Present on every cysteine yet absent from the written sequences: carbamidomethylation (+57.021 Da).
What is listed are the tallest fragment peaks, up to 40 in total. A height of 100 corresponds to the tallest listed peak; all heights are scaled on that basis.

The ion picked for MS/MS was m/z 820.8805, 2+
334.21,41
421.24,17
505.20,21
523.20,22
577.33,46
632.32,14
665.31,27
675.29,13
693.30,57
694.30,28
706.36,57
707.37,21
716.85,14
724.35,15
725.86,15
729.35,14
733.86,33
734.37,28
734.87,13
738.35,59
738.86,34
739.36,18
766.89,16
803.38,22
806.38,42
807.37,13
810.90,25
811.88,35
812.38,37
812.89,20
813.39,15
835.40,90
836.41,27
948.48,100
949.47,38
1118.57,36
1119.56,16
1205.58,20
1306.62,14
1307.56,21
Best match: SSCTSGILEERSPAF
Confidence in the match: almost certain
Other candidates: none found
Modified residues: only the fixed ones
Formula: C68H109N19O26S
Mass error: -2.9 ppm
Explained intensity: 75%
Backbone bonds with an ion: 11 of 14
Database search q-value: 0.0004
Protein: Cdc42 effector protein 4 (CDC42EP4, Q9H3Q1)
Position in protein: 311-325
Species: Homo sapiens
Precursor neutral mass: 1639.746 Da
Fragment assignments: {"948.48": "y8", "835.40": "y7", "738.35": "b14^2", "693.30": "b7", "706.36": "y6", "577.33": "y5", "806.38": "b8", "334.21": "y3", "949.47": "y8 iso1", "1118.57": "y10", "811.88": "prec-18^2", "733.86": "y13^2", "694.30": "b7 iso1", "836.41": "y7 iso1", "665.31": "a7", "523.20": "b5", "505.20": "b5-18", "1307.56": "b12", "707.37": "y6 iso1", "1205.58": "y11", "421.24": "y4", "1119.56": "y10 iso1", "1306.62": "y12", "807.37": "b8 iso1", "675.29": "b7-18"}

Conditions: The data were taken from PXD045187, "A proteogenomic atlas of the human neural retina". Taxonomy: Homo sapiens. Conditions of this sample: material: neural retina; clinical group: healthy (no visual impairment). Proteins were digested with chymotrypsin. Acquisition instrument: timsTOF Pro 2. The fragment scans are low resolution (about ±0.5 m/z).